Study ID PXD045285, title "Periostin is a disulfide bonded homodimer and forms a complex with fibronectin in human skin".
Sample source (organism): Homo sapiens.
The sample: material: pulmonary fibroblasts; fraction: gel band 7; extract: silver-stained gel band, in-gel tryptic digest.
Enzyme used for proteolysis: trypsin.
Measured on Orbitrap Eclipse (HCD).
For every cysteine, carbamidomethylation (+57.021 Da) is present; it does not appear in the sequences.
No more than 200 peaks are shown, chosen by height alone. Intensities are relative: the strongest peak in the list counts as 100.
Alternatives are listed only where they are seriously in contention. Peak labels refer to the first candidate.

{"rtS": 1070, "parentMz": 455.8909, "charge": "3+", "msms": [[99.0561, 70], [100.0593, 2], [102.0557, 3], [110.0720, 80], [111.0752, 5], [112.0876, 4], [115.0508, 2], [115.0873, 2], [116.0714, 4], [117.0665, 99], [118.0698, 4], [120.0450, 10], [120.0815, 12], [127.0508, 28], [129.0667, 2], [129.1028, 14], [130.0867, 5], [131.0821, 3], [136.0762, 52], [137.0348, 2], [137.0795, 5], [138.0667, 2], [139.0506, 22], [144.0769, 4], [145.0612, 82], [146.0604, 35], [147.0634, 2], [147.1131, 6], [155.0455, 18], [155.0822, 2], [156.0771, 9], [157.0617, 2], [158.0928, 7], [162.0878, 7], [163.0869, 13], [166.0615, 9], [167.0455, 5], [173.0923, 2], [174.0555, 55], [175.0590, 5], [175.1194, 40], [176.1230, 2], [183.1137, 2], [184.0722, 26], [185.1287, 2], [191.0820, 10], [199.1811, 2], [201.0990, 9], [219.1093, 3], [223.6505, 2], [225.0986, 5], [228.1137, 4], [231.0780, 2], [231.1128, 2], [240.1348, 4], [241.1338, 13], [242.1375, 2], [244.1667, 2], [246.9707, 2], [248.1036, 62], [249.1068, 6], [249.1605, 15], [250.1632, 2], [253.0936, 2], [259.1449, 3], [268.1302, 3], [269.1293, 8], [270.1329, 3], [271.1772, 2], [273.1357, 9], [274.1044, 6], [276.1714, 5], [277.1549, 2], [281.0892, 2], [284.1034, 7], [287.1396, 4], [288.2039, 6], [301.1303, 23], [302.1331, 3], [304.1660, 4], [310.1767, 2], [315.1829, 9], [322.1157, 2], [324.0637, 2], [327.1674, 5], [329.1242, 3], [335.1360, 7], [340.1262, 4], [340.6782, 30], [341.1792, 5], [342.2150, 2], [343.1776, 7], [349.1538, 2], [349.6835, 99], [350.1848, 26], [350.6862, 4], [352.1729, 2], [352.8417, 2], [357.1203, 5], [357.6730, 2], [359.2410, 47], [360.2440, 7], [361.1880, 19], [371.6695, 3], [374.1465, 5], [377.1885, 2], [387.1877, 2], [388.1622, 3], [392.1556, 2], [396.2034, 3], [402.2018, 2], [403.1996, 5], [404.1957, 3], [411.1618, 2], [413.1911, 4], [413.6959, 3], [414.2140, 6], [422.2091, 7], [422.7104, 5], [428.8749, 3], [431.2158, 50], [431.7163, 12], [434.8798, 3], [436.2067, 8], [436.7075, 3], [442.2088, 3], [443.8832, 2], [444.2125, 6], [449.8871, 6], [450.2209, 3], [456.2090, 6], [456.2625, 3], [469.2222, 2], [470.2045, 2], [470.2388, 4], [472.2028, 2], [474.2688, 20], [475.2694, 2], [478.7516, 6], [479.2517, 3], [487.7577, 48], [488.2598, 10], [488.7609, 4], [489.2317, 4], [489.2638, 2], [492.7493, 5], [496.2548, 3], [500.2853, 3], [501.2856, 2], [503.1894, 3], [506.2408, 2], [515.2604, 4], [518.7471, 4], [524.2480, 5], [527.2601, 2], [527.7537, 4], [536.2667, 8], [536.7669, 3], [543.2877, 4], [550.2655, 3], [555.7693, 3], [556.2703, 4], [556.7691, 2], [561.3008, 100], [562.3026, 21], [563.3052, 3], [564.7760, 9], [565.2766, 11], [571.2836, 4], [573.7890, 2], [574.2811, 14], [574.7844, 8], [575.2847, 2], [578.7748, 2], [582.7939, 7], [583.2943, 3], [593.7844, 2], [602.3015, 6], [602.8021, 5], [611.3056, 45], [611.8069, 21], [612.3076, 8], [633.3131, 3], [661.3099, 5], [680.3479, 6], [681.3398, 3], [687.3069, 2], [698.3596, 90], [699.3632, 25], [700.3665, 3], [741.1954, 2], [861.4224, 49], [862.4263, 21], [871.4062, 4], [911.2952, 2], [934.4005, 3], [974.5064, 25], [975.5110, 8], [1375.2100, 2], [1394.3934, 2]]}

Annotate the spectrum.
175.1194 -> y1 +R, 288.2039 -> y2 +I, 359.2410 -> y3 +A, 474.2688 -> y4 +D, 561.3008 -> y5 +S, 698.3596 -> y6 +H, 349.6835 -> y6^2, 861.4224 -> y7 +Y, 431.2158 -> y7^2, 974.5064 -> y8 +L, 487.7577 -> y8^2, 582.7939 -> y9^2 +W[+3.9949], 611.3056 -> y10^2 +G, 145.0612 -> b2 +GS, 392.1556 -> b4 +GW[+3.9949], 158.0928 -> y1-NH3, 271.1772 -> y2-NH3, 342.2150 -> y3-NH3, 543.2877 -> y5-H2O, 680.3479 -> y6-H2O, 681.3398 -> y6-NH3, 340.6782 -> y6-H2O^2, 422.2091 -> y7-H2O^2, 478.7516 -> y8-H2O^2, 573.7890 -> y9-H2O^2, 574.2811 -> y9-NH3^2, 602.3015 -> y10-H2O^2, 127.0508 -> b2-H2O, 184.0722 -> b3-H2O, 374.1465 -> b4-H2O, 117.0665 -> a2, 449.8871 -> prec-H2O^3, 185.1287 -> int. AI, 225.0986 -> int. HS, 248.1036 -> int. GW[+3.9949], 249.1605 -> int. LY-CO, 273.1357 -> int. YH-CO, 274.1044 -> int. SDA, 276.1714 -> int. W[+3.9949]L-CO, 277.1549 -> int. LY, 301.1303 -> int. YH, 304.1660 -> int. W[+3.9949]L, 322.1157 -> int. HSD-H2O, 335.1360 -> int. SGW[+3.9949], 340.1262 -> int. HSD, 361.1880 -> int. GW[+3.9949]L, 387.1877 -> int. SDAI, 388.1622 -> int. YHS, 411.1618 -> int. HSDA, 414.2140 -> int. LYH, 503.1894 -> int. YHSD, 524.2480 -> int. GW[+3.9949]LY, 110.0720 -> H immonium, 112.0876 -> R-NH3 immonium, 136.0762 -> Y immonium, 111.0752 -> H immonium+i, 118.0698 -> a2+i, 137.0795 -> Y immonium+i, 176.1230 -> y1+i, 249.1068 -> int. GW[+3.9949]+i, 250.1632 -> int. LY-CO+i, 302.1331 -> int. YH+i, 341.1792 -> y6-H2O^2+i, 350.1848 -> y6^2+i, 350.6862 -> y6^2+2i, 360.2440 -> y3+i, 422.7104 -> y7-H2O^2+i, 431.7163 -> y7^2+i, 450.2209 -> prec-H2O^3+i, 475.2694 -> y4+i, 479.2517 -> y8-H2O^2+i, 488.2598 -> y8^2+i, 488.7609 -> y8^2+2i, 489.2638 -> y8^2+3i, 562.3026 -> y5+i, 563.3052 -> y5+2i, 574.7844 -> y9-NH3^2+i, 575.2847 -> y9-NH3^2+2i, 583.2943 -> y9^2+i, 602.8021 -> y10-H2O^2+i, 611.8069 -> y10^2+i, 612.3076 -> y10^2+2i, 699.3632 -> y6+i, 700.3665 -> y6+2i, 862.4263 -> y7+i, 975.5110 -> y8+i

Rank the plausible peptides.
GSGW[+3.9949]LYHSDAIR (prob. 90%)

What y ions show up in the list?
y1, y2, y3, y4, y5, y6, y7, y8, y9 and y10.

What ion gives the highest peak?
mz=561.3008; ion=y5; description=the last 5 residues (SDAIR), charge 1+

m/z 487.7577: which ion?
The peak at m/z 487.7577 is assigned to y8^2, which represents the last 8 residues (LYHSDAIR), charge 2+.